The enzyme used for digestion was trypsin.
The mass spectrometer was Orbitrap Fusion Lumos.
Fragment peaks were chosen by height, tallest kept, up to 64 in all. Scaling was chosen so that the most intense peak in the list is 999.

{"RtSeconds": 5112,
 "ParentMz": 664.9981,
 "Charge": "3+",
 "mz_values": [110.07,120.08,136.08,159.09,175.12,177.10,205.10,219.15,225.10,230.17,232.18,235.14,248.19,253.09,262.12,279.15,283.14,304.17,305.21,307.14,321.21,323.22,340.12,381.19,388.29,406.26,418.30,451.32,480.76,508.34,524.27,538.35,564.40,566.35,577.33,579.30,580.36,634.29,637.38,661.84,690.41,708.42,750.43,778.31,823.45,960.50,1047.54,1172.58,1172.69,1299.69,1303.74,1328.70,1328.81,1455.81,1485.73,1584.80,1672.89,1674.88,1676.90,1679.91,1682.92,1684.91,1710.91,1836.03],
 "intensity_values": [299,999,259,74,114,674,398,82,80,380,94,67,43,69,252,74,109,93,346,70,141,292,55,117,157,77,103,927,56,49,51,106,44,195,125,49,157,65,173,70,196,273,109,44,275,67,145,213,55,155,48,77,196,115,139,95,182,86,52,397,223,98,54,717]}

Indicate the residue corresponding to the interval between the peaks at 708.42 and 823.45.
The residue mass of aspartate (D) is 115.03, which matches the gap of 115.03.

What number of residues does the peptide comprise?
It contains 15 residues.

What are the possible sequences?
GFGFVYFQSHDAADK[TMTpro], probability 0.99

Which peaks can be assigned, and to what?
y1 (451.32) | y2 (566.35) | y3 (637.38) | y4 (708.42) | y5 (823.45) | y6 (960.50) | y6++ (480.76) | y7 (1047.54) | y7++ (524.27) | y9++ (661.84) | y10 (1485.73) | y11 (1584.80) | b2 (205.10) | b3 (262.12) | y4-H2O (690.41) | y8-H2O++ (579.30) | b11-H2O++ (634.29) | a2 (177.10) | int SH (225.10) | int HD (253.09) | int GFV (304.17) | int SHD (340.12) | Imm-H (110.07) | Imm-F (120.08) | Imm-Y (136.08) | tag ion (305.21)